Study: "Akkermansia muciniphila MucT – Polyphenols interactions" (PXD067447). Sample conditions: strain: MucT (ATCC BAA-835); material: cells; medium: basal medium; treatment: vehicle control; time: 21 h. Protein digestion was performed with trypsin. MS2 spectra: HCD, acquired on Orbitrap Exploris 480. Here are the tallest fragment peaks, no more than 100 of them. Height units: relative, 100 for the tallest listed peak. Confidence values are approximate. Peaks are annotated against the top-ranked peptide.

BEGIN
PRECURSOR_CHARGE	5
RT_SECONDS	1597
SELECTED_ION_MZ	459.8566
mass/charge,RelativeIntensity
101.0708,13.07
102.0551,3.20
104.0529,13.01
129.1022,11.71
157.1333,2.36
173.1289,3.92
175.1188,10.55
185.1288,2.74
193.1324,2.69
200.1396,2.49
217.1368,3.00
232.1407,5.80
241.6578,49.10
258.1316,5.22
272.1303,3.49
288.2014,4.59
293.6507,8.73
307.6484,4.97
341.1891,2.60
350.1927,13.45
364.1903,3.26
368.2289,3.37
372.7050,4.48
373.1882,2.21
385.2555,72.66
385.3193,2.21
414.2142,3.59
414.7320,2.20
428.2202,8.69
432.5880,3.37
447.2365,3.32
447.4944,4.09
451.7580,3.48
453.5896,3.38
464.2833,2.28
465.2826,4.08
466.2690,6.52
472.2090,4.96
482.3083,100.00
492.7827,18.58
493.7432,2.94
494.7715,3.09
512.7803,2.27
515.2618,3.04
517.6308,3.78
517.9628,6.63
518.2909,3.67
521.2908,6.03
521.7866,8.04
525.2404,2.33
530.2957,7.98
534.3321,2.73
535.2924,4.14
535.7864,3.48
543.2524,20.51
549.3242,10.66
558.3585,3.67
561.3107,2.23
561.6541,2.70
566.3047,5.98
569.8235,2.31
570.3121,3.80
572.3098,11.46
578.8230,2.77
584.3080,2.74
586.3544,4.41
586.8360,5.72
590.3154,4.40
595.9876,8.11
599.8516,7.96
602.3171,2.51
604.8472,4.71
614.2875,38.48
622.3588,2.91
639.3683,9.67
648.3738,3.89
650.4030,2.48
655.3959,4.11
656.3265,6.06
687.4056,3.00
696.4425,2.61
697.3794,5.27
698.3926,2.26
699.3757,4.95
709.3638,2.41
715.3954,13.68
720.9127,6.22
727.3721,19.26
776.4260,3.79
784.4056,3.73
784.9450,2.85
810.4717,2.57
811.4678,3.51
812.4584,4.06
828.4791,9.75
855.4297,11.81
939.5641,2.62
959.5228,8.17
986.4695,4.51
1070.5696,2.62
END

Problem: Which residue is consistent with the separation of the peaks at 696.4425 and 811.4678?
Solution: Spacing 115.0253 -> aspartate (D), residue mass 115.0269.

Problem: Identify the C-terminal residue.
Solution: That is arginine (R).

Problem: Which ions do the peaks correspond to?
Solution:
* 101.0708 = a2
* 102.0551 = imm(E)
* 104.0529 = imm(M)
* 157.1333 = internal-AL-CO
* 175.1188 = y1
* 185.1288 = internal-AL
* 193.1324 = y3²⁺
* 241.6578 = y4²⁺
* 272.1303 = b5²⁺
* 288.2014 = y2
* 307.6484 = b6²⁺
* 364.1903 = b7²⁺
* 368.2289 = y3-NH3
* 373.1882 = internal-LQM
* 385.2555 = y3
* 414.2142 = b4
* 428.2202 = b8²⁺
* 465.2826 = y4-NH3
* 482.3083 = y4
* 493.7432 = b9²⁺
* 525.2404 = b5-H2O
* 534.3321 = y9²⁺
* 543.2524 = b5
* 614.2875 = b6
* 655.3959 = y11²⁺
* 696.4425 = y6
* 699.3757 = a7
* 709.3638 = b7-H2O
* 720.9127 = y12²⁺
* 727.3721 = b7
* 776.4260 = y13-NH3²⁺
* 784.9450 = y13²⁺
* 811.4678 = y7
* 855.4297 = b8
* 939.5641 = y8
* 986.4695 = b9

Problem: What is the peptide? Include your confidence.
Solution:
1. AGREEALQMLEKKDTLPPIR, probability 0.99

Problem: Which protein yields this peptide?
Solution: Thioredoxin domain (Amuc_1841, B2UN47), residues 240 to 259.